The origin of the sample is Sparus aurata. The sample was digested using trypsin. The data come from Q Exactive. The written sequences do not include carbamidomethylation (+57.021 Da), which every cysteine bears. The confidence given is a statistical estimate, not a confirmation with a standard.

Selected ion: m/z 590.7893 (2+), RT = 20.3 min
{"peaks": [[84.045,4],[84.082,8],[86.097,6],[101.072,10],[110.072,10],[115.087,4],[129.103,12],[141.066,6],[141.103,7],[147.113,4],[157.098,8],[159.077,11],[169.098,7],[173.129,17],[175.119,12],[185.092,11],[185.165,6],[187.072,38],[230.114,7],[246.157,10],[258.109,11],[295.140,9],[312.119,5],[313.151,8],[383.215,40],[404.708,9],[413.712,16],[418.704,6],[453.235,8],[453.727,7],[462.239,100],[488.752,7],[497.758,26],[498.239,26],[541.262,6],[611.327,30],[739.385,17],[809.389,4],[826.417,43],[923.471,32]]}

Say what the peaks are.
175.119: y(1) +R
246.157: y(2) +A
383.215: y(3) +H
498.239: y(4) +D
611.327: y(5) +L
739.385: y(6) +Q
826.417: y(7) +S
413.712: y(7)++
923.471: y(8) +P
462.239: y(8)++
497.758: y(9)++ +A
187.072: b(2) +AD
258.109: b(3) +A
809.389: y(7)-NH3
404.708: y(7)-H2O++
453.235: y(8)-H2O++
453.727: y(8)-NH3++
488.752: y(9)-H2O++
159.077: a(2)
230.114: a(3)
141.103: internal-AP-CO
157.098: internal-PS-CO
169.098: internal-AP
185.092: internal-PS
295.140: internal-PSQ-H2O
313.151: internal-PSQ
541.262: internal-PSQLD
84.045: Q-NH3 immonium
86.097: L/I immonium
101.072: Q immonium
110.072: H immonium

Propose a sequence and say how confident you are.
  ADAPSQLDHAR	firm, 99%